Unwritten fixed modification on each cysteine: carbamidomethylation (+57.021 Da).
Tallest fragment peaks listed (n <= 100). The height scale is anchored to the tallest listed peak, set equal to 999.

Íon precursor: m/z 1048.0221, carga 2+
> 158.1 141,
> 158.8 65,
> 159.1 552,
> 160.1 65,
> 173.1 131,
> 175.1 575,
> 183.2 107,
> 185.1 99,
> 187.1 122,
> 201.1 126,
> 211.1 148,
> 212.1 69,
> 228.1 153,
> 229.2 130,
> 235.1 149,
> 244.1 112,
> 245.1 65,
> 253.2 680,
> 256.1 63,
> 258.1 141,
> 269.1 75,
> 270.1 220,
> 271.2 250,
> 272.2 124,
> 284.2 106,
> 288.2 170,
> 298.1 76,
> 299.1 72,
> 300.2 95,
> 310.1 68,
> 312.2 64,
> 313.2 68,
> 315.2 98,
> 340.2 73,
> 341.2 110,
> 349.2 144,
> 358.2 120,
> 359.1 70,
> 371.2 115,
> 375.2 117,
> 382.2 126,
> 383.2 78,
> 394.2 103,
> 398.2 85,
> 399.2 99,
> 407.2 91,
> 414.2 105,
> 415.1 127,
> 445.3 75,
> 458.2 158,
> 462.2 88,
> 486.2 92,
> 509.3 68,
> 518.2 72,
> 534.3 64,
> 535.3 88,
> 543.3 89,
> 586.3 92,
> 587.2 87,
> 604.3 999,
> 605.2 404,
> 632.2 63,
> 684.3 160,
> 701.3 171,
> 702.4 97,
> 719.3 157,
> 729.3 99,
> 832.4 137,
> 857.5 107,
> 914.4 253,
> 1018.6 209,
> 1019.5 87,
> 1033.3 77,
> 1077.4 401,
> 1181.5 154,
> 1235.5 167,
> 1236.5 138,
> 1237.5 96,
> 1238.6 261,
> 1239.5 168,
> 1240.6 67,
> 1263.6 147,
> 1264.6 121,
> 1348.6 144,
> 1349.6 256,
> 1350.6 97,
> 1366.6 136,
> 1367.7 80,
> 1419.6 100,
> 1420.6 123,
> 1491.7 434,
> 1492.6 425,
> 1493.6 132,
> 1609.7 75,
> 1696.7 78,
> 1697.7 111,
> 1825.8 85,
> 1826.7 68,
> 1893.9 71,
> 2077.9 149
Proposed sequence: LRESGWQGYWIDAASSLR [near certain, 99%]
Chemical formula: C94H139N27O28
Precursor error: +0.6 ppm
Explained intensity: 65%
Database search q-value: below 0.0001
Protein: Aspartate-semialdehyde dehydrogenase (asd, P0A9R0)
Precursor neutral mass: 2094.030 Da
What each peak is:
y_1+: 175.1
y_2+: 288.2
y_3+: 375.2
y_4+: 462.2
y_6+: 604.3
y_7+: 719.3
y_8+: 832.4
y_9+: 1018.6
y_10+: 1181.5
y_11+: 1238.6
y_12+: 1366.6
y_12++: 684.3
y_14+: 1609.7
y_15+: 1696.7
y_16+: 1825.8
b_2+: 270.1
b_3+: 399.2
b_4+: 486.2
b_5+: 543.3
b_6+: 729.3
b_7+: 857.5
b_8+: 914.4
b_9+: 1077.4
b_10+: 1263.6
b_10++: 632.2
b_12+: 1491.7
y_1-NH3+: 158.1
y_2-NH3+: 271.2
y_3-NH3+: 358.2
y_4-NH3+: 445.3
y_6-H2O+: 586.3
y_12-NH3+: 1349.6
b_2-NH3+: 253.2
b_3-NH3+: 382.2
a_3+: 371.2
a_4+: 458.2
a_6+ or y_7-H2O+: 701.3
y_12-H2O+ or a_11+: 1348.6
Imm-W: 159.1
y_6+ M+1: 605.2
y_9+ M+1: 1019.5
y_11+ M+1: 1239.5
b_10+ M+1: 1264.6
y_12-NH3+ M+1: 1350.6
y_12+ M+1: 1367.7
b_12+ M+1: 1492.6
y_16+ M+1: 1826.7

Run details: Sample: Escherichia coli. Sample details: material: cells. Enzymatic digestion was performed using trypsin. Measured on Orbitrap Fusion Lumos. Expect fragment mass errors of up to 0.5 m/z.